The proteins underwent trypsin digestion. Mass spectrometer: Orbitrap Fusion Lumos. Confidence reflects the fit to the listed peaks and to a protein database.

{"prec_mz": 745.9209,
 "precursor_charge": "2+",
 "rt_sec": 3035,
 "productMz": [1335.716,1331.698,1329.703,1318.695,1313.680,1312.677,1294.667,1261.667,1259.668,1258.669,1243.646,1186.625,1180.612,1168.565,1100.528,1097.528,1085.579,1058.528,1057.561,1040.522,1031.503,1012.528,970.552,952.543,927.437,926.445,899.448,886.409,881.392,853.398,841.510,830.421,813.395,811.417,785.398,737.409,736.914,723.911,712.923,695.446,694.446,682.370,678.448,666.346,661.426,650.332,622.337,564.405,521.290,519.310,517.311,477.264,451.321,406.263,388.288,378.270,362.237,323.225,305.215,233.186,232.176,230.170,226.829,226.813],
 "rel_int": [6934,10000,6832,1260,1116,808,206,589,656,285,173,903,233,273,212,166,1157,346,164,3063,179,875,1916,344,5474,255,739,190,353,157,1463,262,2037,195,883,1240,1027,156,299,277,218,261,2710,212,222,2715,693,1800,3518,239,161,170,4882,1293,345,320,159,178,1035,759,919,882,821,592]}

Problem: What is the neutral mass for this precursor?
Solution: By the relation M = (m/z − 1.00728) × 2, M is 1489.827 Da.

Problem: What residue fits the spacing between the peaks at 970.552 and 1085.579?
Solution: With a residue mass of 115.027, aspartate (D) matches the gap of 115.027.

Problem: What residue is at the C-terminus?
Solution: Lysine [K].

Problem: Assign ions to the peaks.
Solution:
y1 +K(tmtpro)	451.32
y2 +I	564.41
y3 +N	678.45
y4 +Y	841.51
y5 +E	970.55
y6 +D	1085.58
b1 +(tmtpro)-T	406.26
b2 +D	521.29
b3 +E	650.33
b4 +Y	813.40
b5 +N	927.44
b6 +I	1040.52
y3-NH3	661.43
y5-H2O	952.54
y5-NH3^2+	477.26
a1	378.27
a3	622.34
a4	785.40
a5	899.45
a6	1012.53
parent-H2O^2+	736.91
parent-NH3^2+	737.41
intact tag	305.22

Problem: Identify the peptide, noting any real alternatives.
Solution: (tmtpro)-TDEYNIK(tmtpro)
Confidence in the match: 0.99

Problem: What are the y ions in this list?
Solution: y1, y2, y3, y4, y5 and y6.

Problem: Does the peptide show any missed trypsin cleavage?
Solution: No.

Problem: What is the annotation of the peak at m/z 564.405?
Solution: m/z 564.405 = y2; the last 2 residues (IK), charge 1+.